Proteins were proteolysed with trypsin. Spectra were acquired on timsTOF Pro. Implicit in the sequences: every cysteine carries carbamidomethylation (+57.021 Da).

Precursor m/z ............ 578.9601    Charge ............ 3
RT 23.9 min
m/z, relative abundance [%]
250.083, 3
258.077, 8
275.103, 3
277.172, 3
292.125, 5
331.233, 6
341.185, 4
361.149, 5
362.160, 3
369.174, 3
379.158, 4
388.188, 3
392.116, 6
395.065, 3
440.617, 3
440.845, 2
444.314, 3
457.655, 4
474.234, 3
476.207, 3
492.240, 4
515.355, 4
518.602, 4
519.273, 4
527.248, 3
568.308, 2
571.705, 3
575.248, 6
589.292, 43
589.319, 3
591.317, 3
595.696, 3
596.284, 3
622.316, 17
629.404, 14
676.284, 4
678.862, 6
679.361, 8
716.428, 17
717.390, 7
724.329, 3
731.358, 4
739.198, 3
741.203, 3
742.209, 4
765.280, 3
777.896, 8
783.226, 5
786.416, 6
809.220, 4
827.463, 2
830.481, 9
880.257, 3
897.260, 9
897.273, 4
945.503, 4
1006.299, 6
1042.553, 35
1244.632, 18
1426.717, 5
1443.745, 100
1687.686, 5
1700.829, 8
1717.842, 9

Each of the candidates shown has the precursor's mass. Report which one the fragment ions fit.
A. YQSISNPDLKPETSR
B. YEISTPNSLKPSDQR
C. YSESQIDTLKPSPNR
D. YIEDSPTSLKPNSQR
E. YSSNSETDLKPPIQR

Answer A: YQSISNPDLKPETSR. Per candidate, the matched b and y ions number 12 for A, 1 for B, 1 for C, 1 for D and 1 for E.

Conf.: 0.99
Fragment assignments:
b2-NH3: 275.103
b2: 292.125
b3-H2O: 361.149
b3: 379.158
b4-H2O: 474.234
b4: 492.240
y5: 589.292
b11²⁺: 622.316
b6-NH3: 676.284
y12²⁺: 678.862
y12²⁺ isotope: 679.361
y6: 717.390
y14-NH3²⁺: 777.896
y14²⁺: 786.416
y7: 830.481
y8: 945.503
y9: 1042.553
y13-NH3: 1426.717
y13: 1443.745